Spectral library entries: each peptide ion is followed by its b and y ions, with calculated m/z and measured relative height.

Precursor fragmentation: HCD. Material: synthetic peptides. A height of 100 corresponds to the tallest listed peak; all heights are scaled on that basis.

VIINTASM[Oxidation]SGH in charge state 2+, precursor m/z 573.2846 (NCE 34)
156.0768 = 20 = y1
213.0982 = 13 = y2
213.1598 = 100 = b2
300.1302 = 20 = y3
326.2438 = 5 = b3
410.6663 = 1 = y8^2
440.2867 = 1 = b4
447.1656 = 9 = y4
467.2084 = 1 = y9^2
534.1977 = 26 = y5
605.2348 = 18 = y6
706.2825 = 20 = y7
820.3254 = 25 = y8
933.4095 = 19 = y9

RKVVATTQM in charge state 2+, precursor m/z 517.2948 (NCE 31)
150.0583 = 53 = y1
278.1169 = 52 = y2
328.2161 = 13 = b6^2
379.1646 = 15 = y3
384.2718 = 17 = b3
442.7693 = 88 = b8^2
483.3402 = 42 = b4
554.3773 = 66 = b5
655.4250 = 67 = b6
756.4727 = 100 = b7
884.5312 = 52 = b8

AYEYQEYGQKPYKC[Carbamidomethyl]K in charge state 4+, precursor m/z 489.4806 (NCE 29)
147.1128 = 8 = y1
235.1077 = 42 = b2
307.1435 = 20 = y2
336.8480 = 2 = y8^3
348.1809 = 7 = y5^2
364.1503 = 33 = b3
391.2025 = 12 = y9^3
412.2284 = 9 = y6^2
435.2384 = 6 = y3
476.2577 = 3 = y7^2
476.9029 = 2 = y11^3
504.7684 = 100 = y8^2
527.2136 = 11 = b4
531.2573 = 6 = y12^3
586.3000 = 94 = y9^2
598.3018 = 4 = y4
628.6259 = 2 = y14^3
650.8214 = 59 = y10^2
655.2722 = 5 = b5
695.3545 = 49 = y5
714.8506 = 18 = y11^2
784.3148 = 5 = b6
796.3823 = 17 = y12^2
823.4495 = 9 = y6
860.9036 = 4 = y13^2
1008.5295 = 3 = y8

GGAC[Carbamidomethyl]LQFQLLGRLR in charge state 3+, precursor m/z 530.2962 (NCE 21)
115.0502 = 3 = b2
186.0873 = 10 = b3
251.1664 = 2 = y4^2
307.7085 = 2 = y5^2
346.1180 = 15 = b4
364.2505 = 2 = y6^2
428.2798 = 5 = y7^2
459.2020 = 10 = b5
501.8140 = 30 = y8^2
565.8433 = 69 = y9^2
587.2606 = 4 = b6
622.3853 = 100 = y10^2
702.4006 = 91 = y11^2
737.9192 = 22 = y12^2

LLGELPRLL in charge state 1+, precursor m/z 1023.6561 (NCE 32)
227.1754 = 11 = b2
284.1969 = 5 = b3
401.2871 = 4 = y3
413.2395 = 47 = b4
498.3398 = 65 = y4
526.3235 = 8 = b5
611.4239 = 94 = y5
740.4665 = 4 = y6
779.4774 = 46 = b7
797.4880 = 12 = y7
892.5615 = 18 = b8
910.5720 = 100 = y8

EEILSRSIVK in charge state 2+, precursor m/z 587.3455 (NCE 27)
259.0925 = 55 = b2
345.2189 = 4 = y6^2
372.1765 = 33 = b3
401.7609 = 15 = y7^2
458.3029 = 36 = y8^2
485.2606 = 6 = b4
522.8242 = 10 = y9^2
572.2926 = 2 = b5
602.3984 = 31 = y5
689.4304 = 100 = y6
802.5145 = 74 = y7
915.5986 = 27 = y8

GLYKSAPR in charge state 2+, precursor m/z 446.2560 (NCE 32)
171.1128 = 9 = b2
175.1190 = 9 = y1
272.1717 = 6 = y2
279.6715 = 8 = y5^2
334.1761 = 2 = b3
343.2088 = 11 = y3
361.2032 = 17 = y6^2
417.7452 = 3 = y7^2
430.2408 = 100 = y4
549.3031 = 2 = b5
558.3358 = 59 = y5
620.3402 = 2 = b6
721.3992 = 46 = y6

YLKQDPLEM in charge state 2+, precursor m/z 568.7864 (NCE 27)
150.0583 = 65 = y1
277.1547 = 27 = b2
279.1009 = 27 = y2
373.1976 = 30 = b6^2
429.7396 = 29 = b7^2
489.2377 = 24 = y4
494.2609 = 59 = b8^2
533.3082 = 8 = b4
648.3351 = 50 = b5
745.3879 = 26 = b6
858.4720 = 100 = b7
860.4182 = 79 = y7
973.5023 = 19 = y8
987.5146 = 55 = b8